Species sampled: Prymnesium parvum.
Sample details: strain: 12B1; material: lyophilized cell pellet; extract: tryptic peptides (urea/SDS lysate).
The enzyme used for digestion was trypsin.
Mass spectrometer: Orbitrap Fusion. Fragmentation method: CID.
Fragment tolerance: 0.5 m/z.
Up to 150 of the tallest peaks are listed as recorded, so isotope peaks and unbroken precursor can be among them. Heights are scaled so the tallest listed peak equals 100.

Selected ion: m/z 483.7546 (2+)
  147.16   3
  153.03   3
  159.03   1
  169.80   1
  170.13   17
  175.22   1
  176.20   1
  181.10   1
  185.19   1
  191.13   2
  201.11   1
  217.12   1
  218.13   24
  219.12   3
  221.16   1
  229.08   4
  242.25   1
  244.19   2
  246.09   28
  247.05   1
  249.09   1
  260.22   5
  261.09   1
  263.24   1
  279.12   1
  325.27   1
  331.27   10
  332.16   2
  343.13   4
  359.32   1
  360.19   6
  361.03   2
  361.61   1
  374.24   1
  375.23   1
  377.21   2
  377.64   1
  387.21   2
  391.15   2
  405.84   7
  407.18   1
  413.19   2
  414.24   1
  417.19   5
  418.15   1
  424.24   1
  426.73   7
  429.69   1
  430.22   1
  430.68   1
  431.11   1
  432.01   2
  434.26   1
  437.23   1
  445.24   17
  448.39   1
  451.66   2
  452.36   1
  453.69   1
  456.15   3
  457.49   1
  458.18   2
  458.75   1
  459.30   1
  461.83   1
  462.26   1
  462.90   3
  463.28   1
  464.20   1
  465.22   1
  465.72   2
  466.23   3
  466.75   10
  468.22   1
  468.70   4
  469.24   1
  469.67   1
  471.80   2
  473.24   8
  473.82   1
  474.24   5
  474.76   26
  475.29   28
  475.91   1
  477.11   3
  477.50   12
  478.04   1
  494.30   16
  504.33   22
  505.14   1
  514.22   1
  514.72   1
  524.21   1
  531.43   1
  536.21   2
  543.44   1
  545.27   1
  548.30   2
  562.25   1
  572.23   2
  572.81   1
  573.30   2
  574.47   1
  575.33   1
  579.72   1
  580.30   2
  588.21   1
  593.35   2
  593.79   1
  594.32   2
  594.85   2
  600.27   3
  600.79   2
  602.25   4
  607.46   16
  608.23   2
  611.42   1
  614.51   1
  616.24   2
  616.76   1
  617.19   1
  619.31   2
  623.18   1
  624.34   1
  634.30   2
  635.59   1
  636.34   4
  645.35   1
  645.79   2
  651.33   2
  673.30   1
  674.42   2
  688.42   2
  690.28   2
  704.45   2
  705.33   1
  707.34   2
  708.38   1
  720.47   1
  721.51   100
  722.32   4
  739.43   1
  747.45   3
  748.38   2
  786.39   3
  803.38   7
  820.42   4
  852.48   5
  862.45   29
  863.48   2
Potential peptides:
- NMNLYALK (prob. 99%)
Calculated monoisotopic mass: 965.5004 Da
Precursor error: -6.0 ppm
Explained intensity: 51%
Measured neutral mass: 965.495 Da
Order not fixed by the main ion series: none
Peaks accounted for: 721.51 is y6 | 246.09 is b2 | 474.76 is prec-H2O++ | 218.13 is a2 | 445.24 is a4 | 607.46 is y5 | 494.30 is y4 | 331.27 is y3 | 473.24 is b4 | 426.73 is y7++ | 803.38 is b7-NH3 | 360.19 is b3 | 852.48 is y7 | 260.22 is y2 | 636.34 is b5 | 722.32 is y6 M+1 | 820.42 is b7 | 343.13 is b3-NH3 | 229.08 is b2-NH3 | 147.16 is y1 | 456.15 is b4-NH3 | 707.34 is b6 | 704.45 is y6-NH3 | 619.31 is b5-NH3 | 361.03 is b3 M+1 | 705.33 is y6-NH3 M+1 | 708.38 is b6 M+1